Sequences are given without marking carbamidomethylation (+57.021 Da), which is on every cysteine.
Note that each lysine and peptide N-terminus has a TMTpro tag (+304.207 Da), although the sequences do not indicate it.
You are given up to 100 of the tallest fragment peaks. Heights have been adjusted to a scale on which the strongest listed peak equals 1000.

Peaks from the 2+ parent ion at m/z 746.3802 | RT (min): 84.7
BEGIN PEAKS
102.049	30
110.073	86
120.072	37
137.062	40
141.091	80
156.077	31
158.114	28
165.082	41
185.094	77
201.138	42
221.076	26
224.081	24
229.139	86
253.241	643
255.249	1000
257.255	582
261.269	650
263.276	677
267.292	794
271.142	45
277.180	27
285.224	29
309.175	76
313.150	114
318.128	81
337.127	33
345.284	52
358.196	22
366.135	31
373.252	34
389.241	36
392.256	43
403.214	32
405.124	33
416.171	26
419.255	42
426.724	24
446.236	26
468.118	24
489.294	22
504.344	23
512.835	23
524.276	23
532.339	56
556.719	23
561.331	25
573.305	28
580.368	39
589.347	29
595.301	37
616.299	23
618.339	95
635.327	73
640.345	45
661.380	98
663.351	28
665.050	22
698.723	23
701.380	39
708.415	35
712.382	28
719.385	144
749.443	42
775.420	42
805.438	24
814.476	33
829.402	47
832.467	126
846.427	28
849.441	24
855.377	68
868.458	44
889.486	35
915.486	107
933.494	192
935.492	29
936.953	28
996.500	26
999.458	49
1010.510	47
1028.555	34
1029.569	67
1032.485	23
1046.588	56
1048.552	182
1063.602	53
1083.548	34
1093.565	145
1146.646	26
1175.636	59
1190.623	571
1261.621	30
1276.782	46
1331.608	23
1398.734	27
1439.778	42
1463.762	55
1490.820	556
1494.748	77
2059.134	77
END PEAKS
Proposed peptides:
1. NLENGTLQPSD - 75%
Observed mass: 1490.746 Da
Annotated peaks:
933.494,b6
915.486,b6-H2O
661.380,b3
318.128,y3
532.339,b2
775.420,b4
419.255,b1
1028.555,b7-H2O
221.076,y2
504.344,a2

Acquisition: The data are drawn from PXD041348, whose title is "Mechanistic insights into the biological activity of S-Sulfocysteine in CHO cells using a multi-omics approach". This one is from Cricetulus griseus. Recorded for this sample: run type: fraction series; strain: CHO-K1 GS; material: cells; extract: tryptic peptides, high pH reversed-phase fraction; fraction: fraction 1. The digesting enzyme was trypsin. Instrument for these spectra: timsTOF Pro.